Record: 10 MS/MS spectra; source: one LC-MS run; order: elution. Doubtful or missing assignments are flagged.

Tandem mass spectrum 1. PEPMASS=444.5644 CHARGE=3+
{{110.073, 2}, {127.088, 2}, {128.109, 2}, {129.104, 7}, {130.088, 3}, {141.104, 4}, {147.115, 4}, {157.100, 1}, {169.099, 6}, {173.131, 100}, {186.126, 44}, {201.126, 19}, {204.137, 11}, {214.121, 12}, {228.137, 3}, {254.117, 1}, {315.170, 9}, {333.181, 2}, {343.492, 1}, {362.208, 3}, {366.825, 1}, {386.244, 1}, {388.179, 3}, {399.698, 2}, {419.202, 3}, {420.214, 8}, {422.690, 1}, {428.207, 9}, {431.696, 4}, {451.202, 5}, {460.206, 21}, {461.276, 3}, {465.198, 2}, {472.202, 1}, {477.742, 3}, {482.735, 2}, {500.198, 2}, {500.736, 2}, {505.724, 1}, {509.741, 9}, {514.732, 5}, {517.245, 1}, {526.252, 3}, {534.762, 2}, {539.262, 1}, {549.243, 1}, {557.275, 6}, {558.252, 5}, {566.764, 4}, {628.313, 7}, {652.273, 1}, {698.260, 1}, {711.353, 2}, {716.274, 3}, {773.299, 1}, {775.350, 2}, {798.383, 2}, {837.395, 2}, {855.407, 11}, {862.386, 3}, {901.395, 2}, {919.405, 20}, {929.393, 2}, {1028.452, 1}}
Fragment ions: 147.12 is y1 +K, 362.21 is y3 +SQ, 461.28 is y4 +V, 129.10 is y1-H2O, 130.09 is y1-NH3, 110.07 is Imm-H
Candidates:
* TSDHLNTTVSQK at M+1 (speculative, 35%)

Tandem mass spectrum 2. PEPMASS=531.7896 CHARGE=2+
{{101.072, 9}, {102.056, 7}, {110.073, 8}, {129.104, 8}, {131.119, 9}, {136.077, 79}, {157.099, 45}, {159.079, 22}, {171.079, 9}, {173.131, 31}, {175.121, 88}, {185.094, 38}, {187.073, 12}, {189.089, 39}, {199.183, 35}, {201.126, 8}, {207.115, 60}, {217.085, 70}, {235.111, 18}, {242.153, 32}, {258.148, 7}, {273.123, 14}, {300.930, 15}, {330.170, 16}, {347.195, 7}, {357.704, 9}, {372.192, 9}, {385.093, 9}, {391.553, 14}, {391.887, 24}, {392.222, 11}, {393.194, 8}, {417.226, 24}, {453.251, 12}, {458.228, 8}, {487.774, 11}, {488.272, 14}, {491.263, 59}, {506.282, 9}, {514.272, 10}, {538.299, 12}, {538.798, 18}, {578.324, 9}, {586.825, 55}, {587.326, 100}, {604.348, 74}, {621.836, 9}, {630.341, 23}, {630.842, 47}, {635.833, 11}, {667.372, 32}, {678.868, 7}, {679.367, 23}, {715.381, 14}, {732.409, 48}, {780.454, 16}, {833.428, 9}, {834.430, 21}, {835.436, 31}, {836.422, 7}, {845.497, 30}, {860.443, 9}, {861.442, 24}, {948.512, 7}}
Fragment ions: 175.12 is y1 +R, 491.26 is y4 +SQT, 604.35 is y5 +I, 732.41 is y6 +Q, 845.50 is y7 +L, 487.77 is y8 2+ +E, 217.09 is b2 +SE, 330.17 is b3 +L, 458.23 is b4 +Q, 587.33 is y5-NH3, 715.38 is y6-NH3, 357.70 is y6-H2O 2+, 189.09 is a2, 101.07 is Imm-Q, 102.06 is Imm-E, 488.27 is y8 2+ M+1
Candidates:
* SELQISQTR at M+1 (firm, 99%)

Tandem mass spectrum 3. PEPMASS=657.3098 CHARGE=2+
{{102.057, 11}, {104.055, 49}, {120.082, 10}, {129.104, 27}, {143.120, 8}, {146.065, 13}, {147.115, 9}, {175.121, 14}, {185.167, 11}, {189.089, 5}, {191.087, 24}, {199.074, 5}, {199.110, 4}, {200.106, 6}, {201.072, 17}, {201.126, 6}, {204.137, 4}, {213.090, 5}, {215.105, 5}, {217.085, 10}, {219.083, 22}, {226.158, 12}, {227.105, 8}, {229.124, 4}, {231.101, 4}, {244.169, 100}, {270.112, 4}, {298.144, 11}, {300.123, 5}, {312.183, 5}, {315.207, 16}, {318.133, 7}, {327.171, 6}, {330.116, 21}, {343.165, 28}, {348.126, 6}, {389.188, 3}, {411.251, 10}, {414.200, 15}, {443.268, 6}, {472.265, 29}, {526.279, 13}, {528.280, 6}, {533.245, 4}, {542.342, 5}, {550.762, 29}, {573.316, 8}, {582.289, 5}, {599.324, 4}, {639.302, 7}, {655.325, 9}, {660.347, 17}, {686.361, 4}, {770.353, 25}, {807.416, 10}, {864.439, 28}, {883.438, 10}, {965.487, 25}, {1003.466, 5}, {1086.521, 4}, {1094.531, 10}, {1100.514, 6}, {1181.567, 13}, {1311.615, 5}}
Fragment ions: 147.12 is y1 +K, 244.17 is y2 +P, 472.27 is y4 +PM, 573.32 is y5 +T, 660.35 is y6 +S, 807.42 is y7 +F, 864.44 is y8 +G, 965.49 is y9 +T, 1094.53 is y10 +E, 1181.57 is y11 +S, 219.08 is b2 +MS, 348.13 is b3 +E, 129.10 is y1-H2O, 226.16 is y2-H2O, 201.07 is b2-H2O, 330.12 is b3-H2O, 191.09 is a2, 189.09 is internal ST, 199.07 is internal SE-H2O, 199.11 is internal TP, 213.09 is internal ET-H2O, 217.09 is internal SE, 231.10 is internal ET, 300.12 is internal SET-H2O, 318.13 is internal SET, 102.06 is Imm-E, 104.06 is Imm-M, 120.08 is Imm-F
Candidates:
* MSETGFSTPMPK at M+1 (firm, 99%)

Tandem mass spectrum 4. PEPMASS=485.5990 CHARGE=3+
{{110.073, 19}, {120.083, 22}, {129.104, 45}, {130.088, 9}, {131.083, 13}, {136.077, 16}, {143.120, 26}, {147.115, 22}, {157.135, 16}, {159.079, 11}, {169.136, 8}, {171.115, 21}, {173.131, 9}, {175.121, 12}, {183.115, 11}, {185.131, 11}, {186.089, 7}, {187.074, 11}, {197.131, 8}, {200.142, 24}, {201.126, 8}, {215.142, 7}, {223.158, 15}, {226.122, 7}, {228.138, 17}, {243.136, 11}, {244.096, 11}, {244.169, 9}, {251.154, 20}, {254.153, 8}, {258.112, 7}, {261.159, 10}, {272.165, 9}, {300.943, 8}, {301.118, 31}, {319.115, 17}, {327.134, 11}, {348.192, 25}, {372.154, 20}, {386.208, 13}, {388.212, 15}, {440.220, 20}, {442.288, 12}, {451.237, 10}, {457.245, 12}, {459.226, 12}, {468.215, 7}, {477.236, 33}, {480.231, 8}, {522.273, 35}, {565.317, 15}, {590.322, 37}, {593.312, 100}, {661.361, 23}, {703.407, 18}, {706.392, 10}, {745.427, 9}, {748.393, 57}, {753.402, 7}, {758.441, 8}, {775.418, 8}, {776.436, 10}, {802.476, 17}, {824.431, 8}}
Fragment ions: 147.12 is y1 +K, 261.16 is y2 +N, 131.08 is y2 2+, 348.19 is y3 +S, 477.24 is y4 +E, 590.32 is y5 +I, 661.36 is y6 +A, 748.39 is y7 +S, 251.15 is b2 +HI, 451.24 is b4 +AE, 226.12 is b4 2+, 522.27 is b5 +A, 593.31 is b6 +A, 706.39 is b7 +I, 129.10 is y1-H2O, 130.09 is y1-NH3, 459.23 is y4-H2O, 775.42 is b8-H2O, 388.21 is b8-H2O 2+, 223.16 is a2, 565.32 is a6, 157.14 is internal IA-CO, 159.08 is internal SA, 173.13 is internal IS-CO, 183.12 is internal IS-H2O, 185.13 is internal IA, 201.13 is internal IS, 215.14 is internal IE-CO, 243.14 is internal IE, 254.15 is internal AIS-H2O, 272.17 is internal AIS, 110.07 is Imm-H
Candidates:
* HIAEAAISAIESNK at M+1 (firm, 99%)

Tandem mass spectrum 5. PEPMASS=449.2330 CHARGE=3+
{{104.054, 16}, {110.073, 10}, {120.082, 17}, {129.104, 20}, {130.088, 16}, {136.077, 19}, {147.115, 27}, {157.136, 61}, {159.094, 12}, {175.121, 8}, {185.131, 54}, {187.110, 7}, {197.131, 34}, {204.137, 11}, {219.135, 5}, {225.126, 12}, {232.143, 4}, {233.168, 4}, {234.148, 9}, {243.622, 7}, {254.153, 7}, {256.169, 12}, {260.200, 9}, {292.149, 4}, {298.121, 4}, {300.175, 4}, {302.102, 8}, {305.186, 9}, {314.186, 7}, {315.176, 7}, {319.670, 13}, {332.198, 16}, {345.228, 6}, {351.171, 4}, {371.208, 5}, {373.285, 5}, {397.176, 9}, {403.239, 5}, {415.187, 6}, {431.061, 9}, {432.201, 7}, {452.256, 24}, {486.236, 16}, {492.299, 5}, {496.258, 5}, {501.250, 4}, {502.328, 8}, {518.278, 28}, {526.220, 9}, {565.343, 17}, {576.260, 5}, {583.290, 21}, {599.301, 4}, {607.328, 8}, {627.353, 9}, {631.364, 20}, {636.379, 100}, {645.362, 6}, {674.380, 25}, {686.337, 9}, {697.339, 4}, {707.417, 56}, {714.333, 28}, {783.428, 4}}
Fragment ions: 147.12 is y1 +K, 204.14 is y2 +G, 332.20 is y3 +Q, 518.28 is y4 +W, 631.36 is y5 +I, 371.21 is b3 +DVR, 486.24 is b4 +D, 243.62 is b4 2+, 583.29 is b5 +P, 292.15 is b5 2+, 714.33 is b6 +M, 129.10 is y1-H2O, 130.09 is y1-NH3, 314.19 is y3-H2O, 501.25 is y4-NH3, 187.11 is a2, 686.34 is a6, 104.05 is Imm-M, 159.09 is Imm-W
Candidates:
* DVRDPMIWQGK at M+1 (firm, 99%)

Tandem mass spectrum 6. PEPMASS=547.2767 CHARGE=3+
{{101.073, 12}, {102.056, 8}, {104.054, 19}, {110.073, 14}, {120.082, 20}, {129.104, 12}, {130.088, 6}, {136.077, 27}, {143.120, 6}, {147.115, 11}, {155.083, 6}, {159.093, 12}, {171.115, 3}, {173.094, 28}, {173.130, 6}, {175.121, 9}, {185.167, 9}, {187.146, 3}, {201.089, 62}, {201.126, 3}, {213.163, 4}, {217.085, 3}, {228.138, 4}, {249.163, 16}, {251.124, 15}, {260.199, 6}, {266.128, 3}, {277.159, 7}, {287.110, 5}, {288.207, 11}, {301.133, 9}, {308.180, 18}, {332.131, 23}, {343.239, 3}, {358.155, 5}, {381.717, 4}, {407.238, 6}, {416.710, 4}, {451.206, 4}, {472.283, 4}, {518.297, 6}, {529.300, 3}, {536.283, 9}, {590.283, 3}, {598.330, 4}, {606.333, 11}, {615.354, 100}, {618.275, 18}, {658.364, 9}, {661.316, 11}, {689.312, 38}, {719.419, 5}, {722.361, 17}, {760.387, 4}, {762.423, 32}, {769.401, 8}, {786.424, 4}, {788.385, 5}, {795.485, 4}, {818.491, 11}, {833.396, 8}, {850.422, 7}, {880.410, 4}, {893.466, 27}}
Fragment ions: 147.12 is y1 +K, 260.20 is y2 +L, 407.24 is y3 +M[Oxidation], 536.28 is y4 +E, 722.36 is y5 +W, 850.42 is y6 +Q, 301.13 is b2 +HY, 358.16 is b3 +G, 618.28 is b5 +PY, 689.31 is b6 +A, 788.39 is b7 +V, 129.10 is y1-H2O, 130.09 is y1-NH3, 343.24 is y3-CH4SO, 472.28 is y4-CH4SO, 658.36 is y5-CH4SO, 786.42 is y6-CH4SO, 833.40 is y6-NH3, 416.71 is y6-H2O 2+, 590.28 is a5, 661.32 is a6, 760.39 is a7, 101.07 is Imm-Q, 102.06 is Imm-E, 104.05 is Imm-M, 110.07 is Imm-H, 136.08 is Imm-Y, 159.09 is Imm-W
Candidates:
* HYGPYAVQWEM[Oxidation]LK at M+2 (firm, 99%)

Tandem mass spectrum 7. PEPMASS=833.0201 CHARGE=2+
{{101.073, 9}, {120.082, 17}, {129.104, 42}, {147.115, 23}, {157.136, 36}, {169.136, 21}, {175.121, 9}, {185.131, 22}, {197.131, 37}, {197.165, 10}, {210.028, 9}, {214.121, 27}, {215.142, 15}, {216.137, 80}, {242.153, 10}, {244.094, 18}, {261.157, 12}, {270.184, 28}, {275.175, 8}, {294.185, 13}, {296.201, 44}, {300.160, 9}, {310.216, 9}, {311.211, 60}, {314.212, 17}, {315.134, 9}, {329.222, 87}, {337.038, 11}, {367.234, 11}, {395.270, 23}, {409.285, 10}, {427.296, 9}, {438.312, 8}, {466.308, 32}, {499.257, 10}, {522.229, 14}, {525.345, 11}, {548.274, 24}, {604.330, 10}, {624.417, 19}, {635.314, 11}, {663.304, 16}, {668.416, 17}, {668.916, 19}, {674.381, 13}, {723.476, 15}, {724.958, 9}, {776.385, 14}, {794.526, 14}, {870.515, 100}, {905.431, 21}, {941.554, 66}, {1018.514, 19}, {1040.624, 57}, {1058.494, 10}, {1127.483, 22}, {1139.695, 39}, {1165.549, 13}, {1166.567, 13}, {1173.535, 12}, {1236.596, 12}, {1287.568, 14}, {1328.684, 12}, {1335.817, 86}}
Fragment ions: 147.12 is y1 +K, 275.18 is y2 +Q, 870.52 is y8, 941.55 is y9 +A, 1040.62 is y10 +V, 1139.70 is y11 +V, 1335.82 is y13 +PV, 668.42 is y13 2+, 724.96 is y14 2+ +L, 216.14 is b2 +SK, 329.22 is b3 +L, 525.35 is b5 +PV, 624.42 is b6 +V, 794.53 is b8 +VA, 129.10 is y1-H2O, 311.21 is b3-H2O, 169.14 is internal PV-CO, 197.13 is internal PV, 242.15 is internal QL, 270.18 is internal VVA, 296.20 is internal PVV, 310.22 is internal LPV, 395.27 is internal PVVV, 409.29 is internal LPVV, 438.31 is internal KLPV, 466.31 is internal PVVVA, 101.07 is Imm-Q, 668.92 is y13 2+ M+1
Candidates:
* SKLPVVVAPVTGQLQK at M+1 (firm, 99%)

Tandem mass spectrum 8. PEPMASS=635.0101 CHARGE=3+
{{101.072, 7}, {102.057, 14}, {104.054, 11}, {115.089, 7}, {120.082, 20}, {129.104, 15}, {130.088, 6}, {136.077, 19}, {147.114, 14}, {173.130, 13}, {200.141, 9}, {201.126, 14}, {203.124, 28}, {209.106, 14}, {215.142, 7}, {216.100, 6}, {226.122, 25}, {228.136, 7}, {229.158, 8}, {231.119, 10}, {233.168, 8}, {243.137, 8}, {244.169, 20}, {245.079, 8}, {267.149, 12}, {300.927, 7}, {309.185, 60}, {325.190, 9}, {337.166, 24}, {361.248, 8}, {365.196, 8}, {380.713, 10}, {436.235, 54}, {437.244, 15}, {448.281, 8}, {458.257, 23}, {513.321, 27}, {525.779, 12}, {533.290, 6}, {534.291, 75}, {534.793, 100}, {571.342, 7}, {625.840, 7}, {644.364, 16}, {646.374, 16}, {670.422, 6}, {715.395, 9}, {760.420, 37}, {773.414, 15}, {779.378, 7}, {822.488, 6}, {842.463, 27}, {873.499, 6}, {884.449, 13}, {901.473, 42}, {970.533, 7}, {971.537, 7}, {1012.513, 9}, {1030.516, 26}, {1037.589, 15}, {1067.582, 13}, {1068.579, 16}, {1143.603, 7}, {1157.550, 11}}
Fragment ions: 147.11 is y1 +K, 361.25 is y3 +TL, 448.28 is y4 +S, 773.41 is y7 +N[Ammonia-loss]DL, 901.47 is y8 +Q, 1030.52 is y9 +E, 1143.60 is y10 +L, 209.11 is b2 +AH, 337.17 is b3 +Q, 436.24 is b4 +V, 533.29 is b5 +P, 267.15 is b5 2+, 646.37 is b6 +L, 760.42 is b7 +N, 380.71 is b7 2+, 873.50 is b8 +L, 129.10 is y1-H2O, 130.09 is y1-NH3, 884.45 is y8-NH3, 1012.51 is y9-H2O, 325.19 is internal QVP, 365.20 is internal HQV, 101.07 is Imm-Q, 102.06 is Imm-E
Candidates:
* AHQVPLNLEQN[Ammonia-loss]DLSTLK (fair, 65%)

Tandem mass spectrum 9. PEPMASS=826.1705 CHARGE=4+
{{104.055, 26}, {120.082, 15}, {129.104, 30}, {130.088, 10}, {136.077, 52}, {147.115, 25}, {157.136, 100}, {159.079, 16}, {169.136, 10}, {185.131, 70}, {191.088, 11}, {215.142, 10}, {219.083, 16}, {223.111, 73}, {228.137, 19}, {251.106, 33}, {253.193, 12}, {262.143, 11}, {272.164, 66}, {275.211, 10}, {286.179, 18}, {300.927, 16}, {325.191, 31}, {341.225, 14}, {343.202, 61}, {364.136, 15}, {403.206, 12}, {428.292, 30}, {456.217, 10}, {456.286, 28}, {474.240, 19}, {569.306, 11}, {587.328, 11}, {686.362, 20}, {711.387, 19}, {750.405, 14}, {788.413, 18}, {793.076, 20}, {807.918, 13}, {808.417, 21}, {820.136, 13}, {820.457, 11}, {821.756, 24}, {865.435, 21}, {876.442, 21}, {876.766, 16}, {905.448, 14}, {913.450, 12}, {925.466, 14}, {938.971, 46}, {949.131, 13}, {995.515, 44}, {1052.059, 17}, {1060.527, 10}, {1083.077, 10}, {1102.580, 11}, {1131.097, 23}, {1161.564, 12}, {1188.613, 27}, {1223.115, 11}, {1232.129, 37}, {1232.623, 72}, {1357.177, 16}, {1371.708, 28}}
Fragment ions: 147.12 is y1 +K, 262.14 is y2 +D, 711.39 is y6, 913.45 is y8 +SD, 1060.53 is y9 +F, 1161.56 is y10 +T, 1371.71 is y12 +PI, 686.36 is y12 2+, 750.41 is y13 2+ +K, 807.92 is y14 2+ +D, 865.44 is y15 2+ +D, 938.97 is y16 2+ +F, 995.52 is y17 2+ +L, 1052.06 is y18 2+ +I, 1102.58 is y19 2+ +T, 1131.10 is y20 2+ +G, 1188.61 is y21 2+ +N[Deamidated], 1232.13 is y22 2+ +S, 821.76 is y22 3+, 1357.18 is y24 2+ +SY, 185.13 is b2 +AI, 286.18 is b3 +T, 343.20 is b4 +G, 456.29 is b5 +L, 587.33 is b6 +M, 129.10 is y1-H2O, 130.09 is y1-NH3, 808.42 is y7-H2O, 1223.12 is y22-H2O 2+, 325.19 is b4-H2O, 157.14 is a2, 428.29 is a5, 159.08 is internal TG, 191.09 is internal MS-CO, 215.14 is internal IT, 219.08 is internal MS, 223.11 is internal SY-CO, 251.11 is internal SY, 272.16 is internal ITG, 403.21 is internal TGLM, 456.22 is internal DDKP, 104.06 is Imm-M, 120.08 is Imm-F, 136.08 is Imm-Y, 1232.62 is y22 2+ M+1
Candidates:
* AITGLMSYSN[Deamidated]GTILFDDKPITFSDHQALDK at M+2 (good, 90%)

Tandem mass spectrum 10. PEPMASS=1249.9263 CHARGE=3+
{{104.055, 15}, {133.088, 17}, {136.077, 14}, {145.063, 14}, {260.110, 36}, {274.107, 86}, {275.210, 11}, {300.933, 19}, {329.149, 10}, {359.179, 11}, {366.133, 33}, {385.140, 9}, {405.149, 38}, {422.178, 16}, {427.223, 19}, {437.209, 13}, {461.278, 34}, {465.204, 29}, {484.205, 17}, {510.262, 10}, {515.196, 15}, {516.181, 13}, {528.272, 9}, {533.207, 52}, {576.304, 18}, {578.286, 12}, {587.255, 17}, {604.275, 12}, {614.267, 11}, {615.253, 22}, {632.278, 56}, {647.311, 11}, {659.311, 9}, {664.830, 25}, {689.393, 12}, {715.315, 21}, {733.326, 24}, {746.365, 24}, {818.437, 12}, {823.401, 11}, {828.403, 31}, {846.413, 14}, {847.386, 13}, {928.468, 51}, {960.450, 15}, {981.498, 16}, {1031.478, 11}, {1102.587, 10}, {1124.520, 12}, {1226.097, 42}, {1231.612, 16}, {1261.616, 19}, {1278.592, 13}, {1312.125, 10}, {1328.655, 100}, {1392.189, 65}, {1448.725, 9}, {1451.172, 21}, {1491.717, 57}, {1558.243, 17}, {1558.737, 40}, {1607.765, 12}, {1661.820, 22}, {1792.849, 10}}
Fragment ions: 275.21 is y2 +KK, 461.28 is y4 +GE, 576.30 is y5 +D, 689.39 is y6 +I, 818.44 is y7 +E, 981.50 is y8 +Y, 1231.61 is y10 +SY, 1328.66 is y11 +P, 664.83 is y11 2+, 1491.72 is y12 +Y, 746.37 is y12 2+, 1661.82 is y14 +GI, 1792.85 is y15 +M, 1226.10 is y21 2+, 1261.62 is y22 2+ +A, 1312.13 is y23 2+ +T, 1451.17 is y25 2+ +DY, 1558.24 is y27 2+ +TI, 145.06 is b2 +SG, 274.11 is b3 +E, 405.15 is b4 +M, 533.21 is b5 +Q, 632.28 is b6 +V, 733.33 is b7 +T, 846.41 is b8 +I, 1124.52 is b10 +DY, 1607.77 is b15, 515.20 is b5-H2O, 516.18 is b5-NH3, 614.27 is b6-H2O, 615.25 is b6-NH3, 715.32 is b7-H2O, 828.40 is b8-H2O, 1278.59 is b12-H2O, 260.11 is internal MQ, 359.18 is internal MQV, 427.22 is internal PLTD, 528.27 is internal PLTDT, 659.31 is internal PLTDTM, 104.06 is Imm-M, 136.08 is Imm-Y, 1558.74 is y27 2+ M+1
Candidates:
* SGEMQVTIDYTAPLTDTMMGIYPSYYEIDGEKK at M+1 (firm, 99%)

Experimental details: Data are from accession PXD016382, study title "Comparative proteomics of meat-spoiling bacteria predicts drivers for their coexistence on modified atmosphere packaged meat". Conditions of this sample: material: bacterial cells; medium: meat simulation medium; time: exponential growth phase. Enzyme used for proteolysis: trypsin. Tandem mass spectra were obtained on Q Exactive HF-X by means of HCD fragmentation.